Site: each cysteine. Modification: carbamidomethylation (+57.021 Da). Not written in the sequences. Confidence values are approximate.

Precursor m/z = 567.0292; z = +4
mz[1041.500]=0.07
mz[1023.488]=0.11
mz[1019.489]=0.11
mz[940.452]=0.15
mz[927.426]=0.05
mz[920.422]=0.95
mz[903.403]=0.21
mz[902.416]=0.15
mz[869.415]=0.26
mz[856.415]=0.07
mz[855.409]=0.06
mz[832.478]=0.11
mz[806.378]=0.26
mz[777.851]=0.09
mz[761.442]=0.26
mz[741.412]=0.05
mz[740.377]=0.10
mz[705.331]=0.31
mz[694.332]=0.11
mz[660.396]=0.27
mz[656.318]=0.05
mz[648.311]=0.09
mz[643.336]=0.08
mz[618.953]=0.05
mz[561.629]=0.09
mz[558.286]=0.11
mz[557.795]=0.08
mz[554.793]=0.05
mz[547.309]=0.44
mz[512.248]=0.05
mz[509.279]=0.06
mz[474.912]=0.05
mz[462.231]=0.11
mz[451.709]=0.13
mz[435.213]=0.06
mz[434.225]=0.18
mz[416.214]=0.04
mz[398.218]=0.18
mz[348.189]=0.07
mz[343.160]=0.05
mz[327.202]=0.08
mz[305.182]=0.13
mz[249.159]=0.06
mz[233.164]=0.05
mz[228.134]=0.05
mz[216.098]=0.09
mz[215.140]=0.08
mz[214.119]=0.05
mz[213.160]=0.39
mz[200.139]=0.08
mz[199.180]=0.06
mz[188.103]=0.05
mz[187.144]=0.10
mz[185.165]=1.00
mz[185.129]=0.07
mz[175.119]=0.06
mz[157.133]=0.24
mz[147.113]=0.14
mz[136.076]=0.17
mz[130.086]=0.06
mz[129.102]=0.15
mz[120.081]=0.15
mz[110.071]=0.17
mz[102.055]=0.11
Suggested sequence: KMEMTGAKAYLVNTGWNGSGK with a sodium ion in place of a proton (+21.982 Da) (unlocalised) (confidence 40%)
Ions assigned: y1 at 147.11 | y4 at 348.19 | y5 at 462.23 | y6 at 648.31 | y7 at 705.33 | y8 at 806.38 | y9 at 920.42 | y10 at 1019.49 | y1-H2O at 129.10 | y1-NH3 at 130.09 | y9-NH3 at 903.40 | y9-H2O++ at 451.71 | int. LVN at 327.20 | immonium Y at 136.08

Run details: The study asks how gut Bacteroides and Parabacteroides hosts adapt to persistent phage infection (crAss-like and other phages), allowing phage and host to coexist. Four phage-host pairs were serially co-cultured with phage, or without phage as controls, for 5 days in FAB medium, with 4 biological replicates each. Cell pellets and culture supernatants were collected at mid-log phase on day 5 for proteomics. Enzyme used for proteolysis: trypsin. Run on Orbitrap Exploris 480, fragmented with HCD.